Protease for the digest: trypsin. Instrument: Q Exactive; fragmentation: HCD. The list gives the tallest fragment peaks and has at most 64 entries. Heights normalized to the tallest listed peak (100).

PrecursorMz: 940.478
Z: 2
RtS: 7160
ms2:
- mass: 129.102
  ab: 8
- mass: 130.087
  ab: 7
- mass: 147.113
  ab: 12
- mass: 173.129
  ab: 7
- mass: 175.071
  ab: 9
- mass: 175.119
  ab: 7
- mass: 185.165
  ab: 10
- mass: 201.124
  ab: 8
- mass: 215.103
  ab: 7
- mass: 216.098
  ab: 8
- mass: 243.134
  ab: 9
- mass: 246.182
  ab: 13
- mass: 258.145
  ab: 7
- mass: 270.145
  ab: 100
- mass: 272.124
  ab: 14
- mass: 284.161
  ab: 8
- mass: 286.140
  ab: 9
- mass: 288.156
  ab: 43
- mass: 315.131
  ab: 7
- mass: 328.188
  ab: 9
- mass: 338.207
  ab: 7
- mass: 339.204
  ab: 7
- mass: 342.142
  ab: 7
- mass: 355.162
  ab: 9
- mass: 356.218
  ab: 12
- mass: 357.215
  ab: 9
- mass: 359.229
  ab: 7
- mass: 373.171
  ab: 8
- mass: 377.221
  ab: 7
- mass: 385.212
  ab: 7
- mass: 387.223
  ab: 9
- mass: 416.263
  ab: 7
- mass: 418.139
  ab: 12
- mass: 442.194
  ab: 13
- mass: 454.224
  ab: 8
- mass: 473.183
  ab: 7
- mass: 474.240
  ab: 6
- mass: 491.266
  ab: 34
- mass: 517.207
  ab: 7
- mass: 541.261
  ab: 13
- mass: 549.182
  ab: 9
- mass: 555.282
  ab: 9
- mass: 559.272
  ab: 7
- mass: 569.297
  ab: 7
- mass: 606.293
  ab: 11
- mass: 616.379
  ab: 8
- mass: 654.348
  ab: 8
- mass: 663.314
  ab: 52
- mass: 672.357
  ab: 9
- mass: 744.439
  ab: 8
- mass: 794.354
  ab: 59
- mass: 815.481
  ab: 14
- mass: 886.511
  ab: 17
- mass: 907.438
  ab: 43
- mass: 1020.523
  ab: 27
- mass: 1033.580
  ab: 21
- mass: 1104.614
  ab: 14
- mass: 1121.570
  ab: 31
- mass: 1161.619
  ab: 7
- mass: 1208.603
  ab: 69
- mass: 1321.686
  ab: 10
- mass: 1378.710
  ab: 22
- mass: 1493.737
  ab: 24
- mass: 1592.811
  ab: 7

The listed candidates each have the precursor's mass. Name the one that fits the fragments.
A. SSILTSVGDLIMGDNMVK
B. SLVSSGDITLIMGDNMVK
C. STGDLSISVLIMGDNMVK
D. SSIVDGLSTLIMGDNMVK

Choice D, SSIVDGLSTLIMGDNMVK.

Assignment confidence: very strong, 99%
Fragment matches: y1 147.113, y2 246.182, y3 377.221, y4 491.266, y5 606.293, y6 663.314, y7 794.354, y8 907.438, y9 1020.523, y10 1121.570, y11 1208.603, y12 1321.686, y13 1378.710, y14 1493.737, y15 1592.811, b2 175.071, b3 288.156, b4 387.223, b6 559.272, b7 672.357, y1-H2O 129.102, y1-NH3 130.087, y4-NH3 474.240, b3-H2O 270.145, b6-H2O 541.261, b7-H2O 654.348, a4 359.229, int(SI-CO) 173.129, int(SI) 201.124, int(VD) 215.103, int(GLS) 258.145, int(VDG) 272.124, int(DGL) 286.140, int(IVD) 328.188, int(DGLS) 373.171, int(MGDN) 418.139